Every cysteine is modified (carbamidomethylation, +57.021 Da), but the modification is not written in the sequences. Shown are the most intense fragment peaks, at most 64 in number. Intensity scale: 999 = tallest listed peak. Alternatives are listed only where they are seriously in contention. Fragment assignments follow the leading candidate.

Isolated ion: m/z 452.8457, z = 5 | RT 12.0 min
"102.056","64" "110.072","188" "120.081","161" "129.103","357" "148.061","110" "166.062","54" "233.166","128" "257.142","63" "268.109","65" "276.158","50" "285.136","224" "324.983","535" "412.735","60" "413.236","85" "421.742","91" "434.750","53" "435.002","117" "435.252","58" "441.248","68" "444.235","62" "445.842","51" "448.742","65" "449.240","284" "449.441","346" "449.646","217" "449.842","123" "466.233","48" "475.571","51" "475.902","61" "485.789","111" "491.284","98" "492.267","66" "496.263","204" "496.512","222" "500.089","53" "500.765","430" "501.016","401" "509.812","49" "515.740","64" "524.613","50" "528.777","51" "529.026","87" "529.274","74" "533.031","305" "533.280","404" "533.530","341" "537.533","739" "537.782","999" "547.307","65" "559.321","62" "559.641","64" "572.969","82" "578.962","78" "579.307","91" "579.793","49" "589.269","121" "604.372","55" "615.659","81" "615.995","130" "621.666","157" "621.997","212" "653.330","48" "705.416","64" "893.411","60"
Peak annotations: 102.056 is imm E, 110.072 is imm H, 120.081 is imm F, 148.061 is y1, 233.166 is a2, 276.158 is y2, 412.735 is y7-H2O++, 421.742 is y7++, 449.240 is p-H2O^5, 449.441 is p-NH3^5, 449.646 is p-NH3^5 isotope, 449.842 is p-NH3^5 2nd isotope, 485.789 is y8++, 491.284 is y4, 524.613 is y14+++, 578.962 is y15+++, 579.793 is b10-NH3++, 604.372 is y5, 621.666 is y16+++, 621.997 is y16+++ isotope, 705.416 is y6
ID: IFHKYSGREGDKHTLSKKE
Match probability: 0.99
Alternative assignments: -
PTMs: none; Chemical formula: C100H158N30O30; Calculated mass: 2259.1760 Da; Precursor mass error: +7.1 ppm; Share of listed intensity explained: 27%; Bond coverage: 10 of 18; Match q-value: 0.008; Order not fixed by the main ion series: I1-H3, S6-D11, S16-K17

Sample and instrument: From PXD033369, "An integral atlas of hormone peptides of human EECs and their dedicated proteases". The sample material stems from Homo sapiens. Lysates: urea lysis, methanol/chloroform peptide extraction; supernatants acidified. Reduction/alkylation, Oasis HLB SPE. Nano-LC C18 (Poroshell 50 cm), 95 min gradient, Orbitrap Exploris 480 DDA, stepped HCD. Sample conditions: genotype: wild type. The samples were not digested with a protease. Instrument: Orbitrap Exploris 480.